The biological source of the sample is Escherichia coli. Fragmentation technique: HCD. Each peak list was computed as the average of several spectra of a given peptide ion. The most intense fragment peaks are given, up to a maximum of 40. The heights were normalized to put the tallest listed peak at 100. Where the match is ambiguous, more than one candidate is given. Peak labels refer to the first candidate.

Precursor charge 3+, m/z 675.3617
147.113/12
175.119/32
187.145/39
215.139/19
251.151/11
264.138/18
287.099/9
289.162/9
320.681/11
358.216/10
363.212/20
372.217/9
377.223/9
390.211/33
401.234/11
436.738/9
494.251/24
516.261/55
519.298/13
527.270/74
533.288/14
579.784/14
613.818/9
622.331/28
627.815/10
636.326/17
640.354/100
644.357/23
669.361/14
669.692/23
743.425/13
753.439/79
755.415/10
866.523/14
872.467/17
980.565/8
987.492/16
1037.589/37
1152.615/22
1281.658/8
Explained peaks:
175.119: y1
289.162: y2
390.211: y3
527.270: y4
264.138: y4++
640.354: y5
320.681: y5++
753.439: y6
377.223: y6++
866.523: y7
980.565: y8
1037.589: y9
519.298: y9++
1152.615: y10
1281.658: y11
401.234: b3
516.261: b4
644.357: b5
743.425: b6
372.217: b6++
872.467: b7
436.738: b7++
987.492: b8
494.251: b8++
579.784: b10++
636.326: b11++
363.212: b6-H2O++
627.815: b11-NH3++
669.361: precursor-H2O+++
669.692: precursor-NH3+++
251.151: int. LH
287.099: int. N[Deamidated]GN
Rank 1: RLMDKVEN[Deamidated]GNIILHTNR
Posterior probability: 99%
Share of listed intensity explained: 85%
Backbone bonds with an ion: 14 of 16
Residues whose order the peaks leave open: R1-M3